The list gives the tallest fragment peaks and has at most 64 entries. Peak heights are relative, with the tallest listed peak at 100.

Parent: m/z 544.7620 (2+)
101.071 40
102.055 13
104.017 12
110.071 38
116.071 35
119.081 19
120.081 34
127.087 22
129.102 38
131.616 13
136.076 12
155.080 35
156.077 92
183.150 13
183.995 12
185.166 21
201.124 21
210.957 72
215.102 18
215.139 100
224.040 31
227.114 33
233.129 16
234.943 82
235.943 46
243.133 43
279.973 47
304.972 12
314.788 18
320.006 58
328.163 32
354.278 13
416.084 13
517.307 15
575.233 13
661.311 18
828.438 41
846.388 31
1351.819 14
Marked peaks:
215.139: a2
156.077: y1
243.133: b2
101.071: immonium Q
110.071: immonium H
120.081: immonium F
227.114: y2
328.163: y3
846.388: y7
661.311: y5
102.055: immonium E
Best hit: LEGQWFTAH - 0.99
Modified residues: none; Calculated mass: 1087.5087 Da; Mass error: +0.7 ppm; Share of listed intensity explained: 38%; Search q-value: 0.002; Organism: Bacillus subtilis; Measured neutral mass: 1087.509 Da; Residues the ladder does not order: L1-E2, G3-Q4, W5-F6

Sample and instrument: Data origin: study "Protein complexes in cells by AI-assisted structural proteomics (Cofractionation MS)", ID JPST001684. Organism of origin: Bacillus subtilis subsp. subtilis str. 168. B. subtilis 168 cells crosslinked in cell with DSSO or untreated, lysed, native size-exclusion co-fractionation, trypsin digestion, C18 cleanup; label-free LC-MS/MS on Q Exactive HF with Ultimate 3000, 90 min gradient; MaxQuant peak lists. Conditions of this sample: strain: 168. Proteolytic enzyme: trypsin.